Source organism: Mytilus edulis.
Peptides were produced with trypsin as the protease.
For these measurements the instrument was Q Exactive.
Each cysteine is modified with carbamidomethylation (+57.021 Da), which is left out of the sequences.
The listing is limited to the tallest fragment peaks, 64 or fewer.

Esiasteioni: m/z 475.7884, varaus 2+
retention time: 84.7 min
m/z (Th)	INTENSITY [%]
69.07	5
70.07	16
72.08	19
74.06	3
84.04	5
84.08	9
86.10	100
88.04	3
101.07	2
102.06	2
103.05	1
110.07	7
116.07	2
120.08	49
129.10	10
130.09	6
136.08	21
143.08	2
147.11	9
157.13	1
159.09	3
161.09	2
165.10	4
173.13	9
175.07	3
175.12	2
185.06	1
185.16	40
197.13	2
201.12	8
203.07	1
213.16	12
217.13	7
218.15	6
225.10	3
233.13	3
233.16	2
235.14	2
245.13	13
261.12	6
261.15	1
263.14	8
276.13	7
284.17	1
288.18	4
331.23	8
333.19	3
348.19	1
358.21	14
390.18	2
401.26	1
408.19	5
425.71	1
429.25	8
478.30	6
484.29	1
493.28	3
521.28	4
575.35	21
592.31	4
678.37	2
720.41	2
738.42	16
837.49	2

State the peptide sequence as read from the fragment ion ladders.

Given a precursor m/z of 475.7884 and a charge of 2+, the neutral mass equals 949.562 Da.

We read the y series from the C-terminus, starting from water plus a proton (19.018):
y1 147.11: +128.09 = K
y2 218.15: +71.04 = A
y3 331.23: +113.08 = L/I
y4 478.30: +147.07 = F
y5 575.35: +97.05 = P
y6 738.42: +163.07 = Y
y7 837.49: +99.07 = V
Mass difference, last y ion to MH+: 113.08 = L/I

So the match is IVYPFLAK, and its mass works out to 949.564 Da. Caveat: nothing in these steps tells L from I.

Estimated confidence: 0.99
Explained peaks: y1 = 147.11, y2 = 218.15, y3 = 331.23, y4 = 478.30, y5 = 575.35, y5(2+) = 288.18, y6 = 738.42, y7 = 837.49, b2 = 213.16, y1-H2O = 129.10, y1-NH3 = 130.09, y2-NH3 = 201.12, b3-H2O = 358.21, a2 = 185.16, PF-CO internal = 217.13, YP-CO internal = 233.13, VY-CO internal = 235.14, PF internal = 245.13, YP internal = 261.12, VY internal = 263.14, YPF internal = 408.19, PFLA internal = 429.25, YPFL internal = 521.28, immonium P = 70.07, immonium V = 72.08, immonium K-NH3 = 84.08, immonium L/I = 86.10, immonium F = 120.08, immonium Y = 136.08